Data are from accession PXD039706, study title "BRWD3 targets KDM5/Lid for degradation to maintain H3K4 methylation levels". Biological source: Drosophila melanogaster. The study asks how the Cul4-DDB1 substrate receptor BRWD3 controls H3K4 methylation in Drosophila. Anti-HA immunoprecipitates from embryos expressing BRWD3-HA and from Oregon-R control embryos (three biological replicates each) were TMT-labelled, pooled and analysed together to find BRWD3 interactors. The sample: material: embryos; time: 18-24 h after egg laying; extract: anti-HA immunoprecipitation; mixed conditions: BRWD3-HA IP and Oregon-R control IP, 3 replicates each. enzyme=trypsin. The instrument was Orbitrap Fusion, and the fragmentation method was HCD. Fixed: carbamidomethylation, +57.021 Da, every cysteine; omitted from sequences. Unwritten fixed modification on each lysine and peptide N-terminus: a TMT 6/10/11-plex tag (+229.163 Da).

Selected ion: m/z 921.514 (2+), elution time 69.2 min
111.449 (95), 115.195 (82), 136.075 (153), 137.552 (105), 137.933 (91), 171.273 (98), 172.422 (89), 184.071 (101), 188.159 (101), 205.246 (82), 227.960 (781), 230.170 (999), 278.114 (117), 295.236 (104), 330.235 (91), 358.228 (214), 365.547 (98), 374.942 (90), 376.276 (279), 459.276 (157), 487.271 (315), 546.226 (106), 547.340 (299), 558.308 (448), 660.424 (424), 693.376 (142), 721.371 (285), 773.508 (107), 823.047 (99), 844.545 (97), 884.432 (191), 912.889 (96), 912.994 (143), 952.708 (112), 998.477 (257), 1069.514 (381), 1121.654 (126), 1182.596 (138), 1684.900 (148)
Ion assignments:
136.075: immonium Y
230.170: intact tag
278.114: internal YN
330.235: a(1)
358.228: b(1)
376.276: y(1)
459.276: a(2)
487.271: b(2)
547.340: y(3)
558.308: b(3)
660.424: y(4)
693.376: a(4)
721.371: b(4)
773.508: y(5)
844.545: y(6)
884.432: b(5)
912.994: precursor-NH3²⁺
998.477: b(6)
1069.514: b(7)
1121.654: y(8)
1182.596: b(8)
Proposed sequence: QEAYYNAILGNK
Estimated confidence: very strong
Alternative assignments: none
Mods: only the fixed ones; Molecular formula: C78[13C]8H134N18[15N]2O24; Monoisotopic mass: 1841.0089 Da; Explained intensity: 68%; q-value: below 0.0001; Observed mass: 1841.013 Da